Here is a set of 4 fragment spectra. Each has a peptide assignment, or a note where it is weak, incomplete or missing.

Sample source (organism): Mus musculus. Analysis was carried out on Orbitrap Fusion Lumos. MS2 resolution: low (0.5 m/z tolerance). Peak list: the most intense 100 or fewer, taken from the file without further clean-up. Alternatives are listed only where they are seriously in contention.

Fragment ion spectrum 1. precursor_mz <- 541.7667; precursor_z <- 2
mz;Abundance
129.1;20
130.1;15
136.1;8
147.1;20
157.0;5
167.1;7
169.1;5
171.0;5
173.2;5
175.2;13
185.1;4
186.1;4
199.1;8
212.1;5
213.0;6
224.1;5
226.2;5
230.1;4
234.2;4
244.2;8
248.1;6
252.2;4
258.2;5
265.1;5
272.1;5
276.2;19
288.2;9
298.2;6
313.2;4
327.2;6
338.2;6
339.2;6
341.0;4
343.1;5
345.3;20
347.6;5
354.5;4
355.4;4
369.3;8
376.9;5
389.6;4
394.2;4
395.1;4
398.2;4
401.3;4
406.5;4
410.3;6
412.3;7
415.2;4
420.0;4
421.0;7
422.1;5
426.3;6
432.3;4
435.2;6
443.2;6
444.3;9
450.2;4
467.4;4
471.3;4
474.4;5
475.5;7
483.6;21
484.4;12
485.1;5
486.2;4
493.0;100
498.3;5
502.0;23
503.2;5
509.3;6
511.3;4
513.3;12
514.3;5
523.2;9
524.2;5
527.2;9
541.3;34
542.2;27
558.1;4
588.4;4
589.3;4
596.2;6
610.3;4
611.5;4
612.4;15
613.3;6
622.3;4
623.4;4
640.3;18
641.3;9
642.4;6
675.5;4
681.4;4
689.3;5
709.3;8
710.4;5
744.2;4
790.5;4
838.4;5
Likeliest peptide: [Acetyl]-KKLDS[Phospho]QNK
Reliability: 35%
Other possibilities: K[Acetyl]KLDS[Phospho]QNK (confidence 10%); NEKPT[Phospho]RTR selected as M+1 (confidence 10%)
Explained peaks (top candidate):
m/z 493.0: precursor-98^2
m/z 129.1: y1-18
m/z 147.1: y1
m/z 527.2: b4
m/z 244.2: y2-17
m/z 412.3: b3
m/z 509.3: b4-18
m/z 171.0: b1
m/z 838.4: b7-98
m/z 394.2: b3-18

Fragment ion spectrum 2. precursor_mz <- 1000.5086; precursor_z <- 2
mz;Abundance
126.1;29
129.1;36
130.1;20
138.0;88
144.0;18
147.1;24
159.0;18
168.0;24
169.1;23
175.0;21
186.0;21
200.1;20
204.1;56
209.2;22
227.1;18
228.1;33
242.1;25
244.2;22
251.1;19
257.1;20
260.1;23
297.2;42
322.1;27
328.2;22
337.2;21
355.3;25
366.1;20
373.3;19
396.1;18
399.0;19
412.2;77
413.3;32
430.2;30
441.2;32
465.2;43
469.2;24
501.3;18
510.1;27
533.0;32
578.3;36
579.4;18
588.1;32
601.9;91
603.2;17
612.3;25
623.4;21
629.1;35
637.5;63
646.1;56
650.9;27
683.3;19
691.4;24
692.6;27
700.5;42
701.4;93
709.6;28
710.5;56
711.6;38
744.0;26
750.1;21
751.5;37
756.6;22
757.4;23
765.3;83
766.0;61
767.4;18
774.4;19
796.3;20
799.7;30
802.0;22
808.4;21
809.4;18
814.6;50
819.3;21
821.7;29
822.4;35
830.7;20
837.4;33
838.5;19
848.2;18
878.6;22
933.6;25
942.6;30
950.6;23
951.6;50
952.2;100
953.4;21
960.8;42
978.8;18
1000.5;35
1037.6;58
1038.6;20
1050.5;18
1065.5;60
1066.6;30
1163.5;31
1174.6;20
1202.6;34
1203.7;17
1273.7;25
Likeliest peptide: RAS[Phospho]DGGANIQLHAQQLLK
Reliability: 99%
Precursor mass error: +1.3 ppm
Matched intensity: 38%
From protein: Serine/threonine-protein kinase SIK3 (Sik3, Q6P4S6)
Location: 549-566
Taxon: Mus musculus
Explained peaks:
m/z 701.4: b14-98^2
m/z 601.9: b12-98^2
m/z 765.3: b15-98^2
m/z 412.2: b4-98
m/z 637.5: b13-98^2
m/z 1065.5: b11-98
m/z 814.6: b15^2
m/z 951.6: precursor-98^2
m/z 700.5: y6
m/z 297.2: b3-98
m/z 129.1: a1 or y1-18
m/z 1202.6: b12-98
m/z 837.4: y7
m/z 228.1: b2
m/z 1163.5: b11
m/z 1066.6: b11-98 isotope
m/z 510.1: b4
m/z 612.3: y5-17
m/z 933.6: y8-17
m/z 242.1: y2-18
m/z 355.3: y3-18
m/z 1273.7: b13-98
m/z 147.1: y1
m/z 469.2: b5-98
m/z 950.6: y8
m/z 260.1: y2
m/z 200.1: a2
m/z 373.3: y3
m/z 838.5: y7 isotope
m/z 501.3: y4
m/z 1050.5: b10
m/z 1203.7: b12-98 isotope

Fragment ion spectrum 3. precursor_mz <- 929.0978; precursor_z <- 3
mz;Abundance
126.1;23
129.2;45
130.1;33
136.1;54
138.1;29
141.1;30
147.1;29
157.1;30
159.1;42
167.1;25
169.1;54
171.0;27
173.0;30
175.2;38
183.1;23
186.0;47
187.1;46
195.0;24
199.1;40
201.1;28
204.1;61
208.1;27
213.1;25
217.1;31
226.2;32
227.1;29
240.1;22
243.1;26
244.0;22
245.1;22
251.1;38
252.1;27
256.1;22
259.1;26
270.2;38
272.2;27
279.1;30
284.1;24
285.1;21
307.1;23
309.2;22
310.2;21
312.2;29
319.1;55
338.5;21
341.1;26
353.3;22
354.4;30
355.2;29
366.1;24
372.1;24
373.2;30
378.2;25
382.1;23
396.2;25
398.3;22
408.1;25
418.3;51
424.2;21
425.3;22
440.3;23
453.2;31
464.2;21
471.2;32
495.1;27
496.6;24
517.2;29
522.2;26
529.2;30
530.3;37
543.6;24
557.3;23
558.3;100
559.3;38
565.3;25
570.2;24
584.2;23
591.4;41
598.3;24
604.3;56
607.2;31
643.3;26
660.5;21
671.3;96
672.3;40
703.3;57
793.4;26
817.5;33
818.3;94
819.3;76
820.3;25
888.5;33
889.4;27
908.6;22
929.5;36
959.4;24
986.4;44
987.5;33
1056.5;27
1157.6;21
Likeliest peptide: DASFHIFPAT[Phospho]STAESSPAANVSVVDGK
Reliability: 35%
Other possibilities: DASFHIFPATSTAESS[Phospho]PAANVSVVDGK (confidence 25%); DASFHIFPATS[Phospho]TAESSPAANVSVVDGK (confidence 20%); DASFHIFPATST[Phospho]AESSPAANVSVVDGK (confidence 10%)
Positional isomers that this scan does not fully resolve.
From protein: Oxysterol-binding protein-related protein 6 (Osbpl6, Q8BXR9)
Location: 193-219
Taxon: Mus musculus
Explained peaks (top candidate):
m/z 558.3: b5
m/z 671.3: b6
m/z 818.3: b7
m/z 204.1: y2
m/z 703.3: y7
m/z 604.3: y6
m/z 319.1: y3
m/z 418.3: y4
m/z 186.0: y2-18
m/z 986.4: b9
m/z 159.1: a2
m/z 672.3: b6 isotope
m/z 559.3: b5 isotope
m/z 888.5: y9
m/z 987.5: b9 isotope
m/z 817.5: y8
m/z 517.2: y5
m/z 147.1: y1
m/z 1056.5: y11
m/z 259.1: y5^2
m/z 643.3: a6
m/z 959.4: y10
m/z 584.2: b10^2

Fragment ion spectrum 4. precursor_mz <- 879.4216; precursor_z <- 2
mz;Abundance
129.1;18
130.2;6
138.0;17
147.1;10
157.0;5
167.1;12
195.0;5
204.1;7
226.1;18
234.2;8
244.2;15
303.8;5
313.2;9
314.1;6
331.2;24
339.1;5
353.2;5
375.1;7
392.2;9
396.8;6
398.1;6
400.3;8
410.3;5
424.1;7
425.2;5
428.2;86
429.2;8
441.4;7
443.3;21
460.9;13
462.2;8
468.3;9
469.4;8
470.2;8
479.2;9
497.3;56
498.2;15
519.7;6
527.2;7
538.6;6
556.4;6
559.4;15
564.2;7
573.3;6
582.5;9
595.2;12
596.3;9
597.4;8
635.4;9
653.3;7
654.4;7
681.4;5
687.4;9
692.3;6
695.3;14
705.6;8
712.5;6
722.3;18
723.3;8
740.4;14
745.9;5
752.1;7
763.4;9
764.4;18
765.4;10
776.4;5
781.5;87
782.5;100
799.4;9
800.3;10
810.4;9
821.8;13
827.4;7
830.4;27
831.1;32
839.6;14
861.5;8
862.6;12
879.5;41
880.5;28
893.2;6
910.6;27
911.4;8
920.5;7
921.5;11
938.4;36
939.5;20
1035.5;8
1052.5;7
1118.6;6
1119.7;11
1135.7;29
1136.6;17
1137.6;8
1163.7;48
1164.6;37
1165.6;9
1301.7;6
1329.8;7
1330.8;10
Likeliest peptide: RGAHTTVSQPQPS[Phospho]PSK
Reliability: 80%
Other possibilities: RGAHTTVSQPQPSPS[Phospho]K (confidence 5%)
Positional isomers that this scan does not fully resolve.
From protein: NCK-interacting protein with SH3 domain (Nckipsd, Q9ESJ4)
Location: 242-257
Taxon: Mus musculus
Explained peaks (top candidate):
m/z 497.3: y5-98
m/z 1163.7: b11
m/z 1164.6: b11 isotope
m/z 938.4: b9
m/z 830.4: precursor-98^2
m/z 331.2: y3
m/z 939.5: b9 isotope
m/z 129.1: a1 or y1-18
m/z 722.3: y7-98
m/z 695.3: a7
m/z 595.2: y5
m/z 921.5: b9-17
m/z 147.1: y1
m/z 313.2: y3-18
m/z 810.4: b8
m/z 582.5: b11^2
m/z 234.2: y2
m/z 400.3: y4-98
m/z 1035.5: y9 or b10
m/z 920.5: b9-18
m/z 1329.8: b13-98